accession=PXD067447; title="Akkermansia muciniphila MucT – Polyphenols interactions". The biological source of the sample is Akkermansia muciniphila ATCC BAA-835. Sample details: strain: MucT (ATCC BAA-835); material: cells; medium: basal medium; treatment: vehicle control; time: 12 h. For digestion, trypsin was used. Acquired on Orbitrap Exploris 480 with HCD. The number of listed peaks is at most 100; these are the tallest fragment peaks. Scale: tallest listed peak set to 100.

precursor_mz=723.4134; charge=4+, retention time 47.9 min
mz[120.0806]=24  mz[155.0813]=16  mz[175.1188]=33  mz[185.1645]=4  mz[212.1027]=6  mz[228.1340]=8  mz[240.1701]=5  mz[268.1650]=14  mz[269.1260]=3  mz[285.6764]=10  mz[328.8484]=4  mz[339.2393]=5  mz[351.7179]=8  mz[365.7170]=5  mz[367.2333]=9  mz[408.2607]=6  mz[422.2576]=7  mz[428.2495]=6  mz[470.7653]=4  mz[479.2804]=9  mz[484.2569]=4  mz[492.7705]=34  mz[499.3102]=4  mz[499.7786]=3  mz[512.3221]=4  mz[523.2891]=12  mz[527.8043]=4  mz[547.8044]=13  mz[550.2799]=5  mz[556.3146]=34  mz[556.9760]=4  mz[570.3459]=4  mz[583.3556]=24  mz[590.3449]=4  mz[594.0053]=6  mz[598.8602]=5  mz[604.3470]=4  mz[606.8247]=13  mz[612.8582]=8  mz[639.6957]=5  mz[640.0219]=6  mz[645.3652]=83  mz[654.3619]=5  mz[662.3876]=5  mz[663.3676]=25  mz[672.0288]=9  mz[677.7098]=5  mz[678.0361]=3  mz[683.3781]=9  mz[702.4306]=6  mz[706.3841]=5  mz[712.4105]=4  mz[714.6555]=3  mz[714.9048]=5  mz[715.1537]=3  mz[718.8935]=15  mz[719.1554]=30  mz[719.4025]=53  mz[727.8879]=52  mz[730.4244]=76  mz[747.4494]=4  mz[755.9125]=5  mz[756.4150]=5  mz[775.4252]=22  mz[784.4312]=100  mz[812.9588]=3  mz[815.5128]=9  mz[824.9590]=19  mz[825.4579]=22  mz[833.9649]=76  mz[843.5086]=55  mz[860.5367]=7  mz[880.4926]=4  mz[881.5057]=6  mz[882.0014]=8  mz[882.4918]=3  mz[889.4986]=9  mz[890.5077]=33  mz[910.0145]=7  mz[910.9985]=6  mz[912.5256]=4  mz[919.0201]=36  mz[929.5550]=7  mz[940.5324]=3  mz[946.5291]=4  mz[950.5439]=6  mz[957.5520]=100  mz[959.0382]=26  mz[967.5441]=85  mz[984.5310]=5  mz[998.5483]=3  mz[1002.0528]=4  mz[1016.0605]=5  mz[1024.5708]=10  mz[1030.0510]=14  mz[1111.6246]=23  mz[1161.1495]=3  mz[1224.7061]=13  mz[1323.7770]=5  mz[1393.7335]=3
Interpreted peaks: 175.1188 y1 | 499.3102 y4 | 570.3459 y5 | 285.6764 y5(2+) | 428.2495 y7(2+) | 984.5310 y8 | 492.7705 y8(2+) | 328.8484 y8(3+) | 550.2799 y9(2+) | 606.8247 y10(2+) | 663.3676 y11(2+) | 727.8879 y12(2+) | 784.4312 y13(2+) | 523.2891 y13(3+) | 833.9649 y14(2+) | 890.5077 y15(2+) | 594.0053 y15(3+) | 919.0201 y16(2+) | 967.5441 y17(2+) | 645.3652 y17(3+) | 1024.5708 y18(2+) | 683.3781 y18(3+) | 512.3221 b4 | 583.3556 b5 | 730.4244 b6 | 365.7170 b6(2+) | 843.5086 b7 | 422.2576 b7(2+) | 957.5520 b8 | 479.2804 b8(2+) | 527.8043 b9(2+) | 1111.6246 b10 | 556.3146 b10(2+) | 1224.7061 b11 | 612.8582 b11(2+) | 1323.7770 b12 | 662.3876 b12(2+) | 1161.1495 b20(2+) | 484.2569 y8-17(2+) | 654.3619 y11-18(2+) | 775.4252 y13-18(2+) | 824.9590 y14-18(2+) | 825.4579 y14-17(2+) | 881.5057 y15-18(2+) | 882.0014 y15-17(2+) | 910.0145 y16-18(2+) | 959.0382 y17-17(2+) | 1016.0605 y18-17(2+) | 712.4105 b6-18 | 940.5324 b8-17 | 470.7653 b8-17(2+) | 547.8044 b10-17(2+) | 604.3470 b11-17(2+) | 702.4306 a6 | 815.5128 a7 | 929.5550 a8 | 719.1554 prec-17(4+) | 155.0813 int. PG | 212.1027 int. NP | 228.1340 int. LN | 268.1650 int. PGL | 269.1260 int. NPG | 367.2333 int. PGLV | 120.0806 Imm-F | 719.4025 prec-17(4+) M+1
Candidates, best first:
- LRELAFLNPGLVIELIDEREAPARR: 99%
Monoisotopic mass: 2889.6189 Da; Intensity explained: 88%; Bond coverage: 18 of 24; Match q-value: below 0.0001; From protein: DNA gyrase subunit B (gyrB, B2URM5); Location: 208-232; Protein's organism: Akkermansia muciniphila; Order taken from the database: L1-L4, R19-E20, P22-R24